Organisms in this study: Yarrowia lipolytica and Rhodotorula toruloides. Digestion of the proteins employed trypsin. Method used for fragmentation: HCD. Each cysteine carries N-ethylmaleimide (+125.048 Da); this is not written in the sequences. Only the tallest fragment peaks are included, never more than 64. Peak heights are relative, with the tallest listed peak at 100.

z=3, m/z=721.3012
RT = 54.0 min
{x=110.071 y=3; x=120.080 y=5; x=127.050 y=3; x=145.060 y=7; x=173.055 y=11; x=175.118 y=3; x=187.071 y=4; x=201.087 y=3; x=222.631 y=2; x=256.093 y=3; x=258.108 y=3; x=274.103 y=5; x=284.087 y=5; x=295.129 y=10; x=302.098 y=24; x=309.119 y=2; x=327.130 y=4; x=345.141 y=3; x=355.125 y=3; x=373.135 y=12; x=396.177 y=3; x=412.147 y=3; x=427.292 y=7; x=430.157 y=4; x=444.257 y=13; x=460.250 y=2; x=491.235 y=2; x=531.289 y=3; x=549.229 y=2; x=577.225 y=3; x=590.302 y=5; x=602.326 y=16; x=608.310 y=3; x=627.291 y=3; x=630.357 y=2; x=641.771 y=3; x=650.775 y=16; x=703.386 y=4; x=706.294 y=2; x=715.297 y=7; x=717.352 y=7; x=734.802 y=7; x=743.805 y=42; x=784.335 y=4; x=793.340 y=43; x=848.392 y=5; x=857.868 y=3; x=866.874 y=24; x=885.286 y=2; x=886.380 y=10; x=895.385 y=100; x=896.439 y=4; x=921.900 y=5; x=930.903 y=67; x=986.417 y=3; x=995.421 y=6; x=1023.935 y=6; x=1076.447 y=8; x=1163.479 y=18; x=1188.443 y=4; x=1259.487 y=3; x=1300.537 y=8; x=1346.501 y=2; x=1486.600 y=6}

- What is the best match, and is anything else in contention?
  N[+0.9840]GEAGFVGEHSCMDGTPTAR (prob. 99%)

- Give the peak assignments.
  110.071,immonium H
120.080,immonium F
145.060,a(2)
173.055,b(2)
175.118,y(1)
187.071,GE internal
201.087,EA internal
222.631,y(4)++
258.108,GEA internal
274.103,a(3)
284.087,b(3)-H2O
302.098,b(3)
345.141,a(4)
355.125,b(4)-H2O
373.135,b(4)
412.147,b(5)-H2O
430.157,b(5)
444.257,y(4)
549.229,a(6)
577.225,b(6)
602.326,y(6)
641.771,y(11)-H2O++
650.775,y(11)++
706.294,y(12)-H2O++
715.297,y(12)++
717.352,y(7)
734.802,y(13)-H2O++
743.805,y(13)++
784.335,y(14)-H2O++
793.340,y(14)++
848.392,y(8)
857.868,y(15)-H2O++
866.874,y(15)++
886.380,y(16)-H2O++
895.385,y(16)++
921.900,y(17)-H2O++
930.903,y(17)++
986.417,y(18)-H2O++
995.421,y(18)++
1023.935,y(19)++
1076.447,y(9)
1163.479,y(10)
1300.537,y(11)
1486.600,y(13)

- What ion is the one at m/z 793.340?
  Peak m/z 793.340 -> y(14)++: the last 14 residues (VGEHSCMDGTPTAR), charge 2+.

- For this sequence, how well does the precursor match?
  Theoretical m/z = 721.3020, thus error = -1.1 ppm.

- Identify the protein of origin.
  DUF300 family protein (Rt10032_c12g4947, A0A511KKM6, Rhodotorula toruloides), residues 1163 to 1182 (shared; other genes: 2).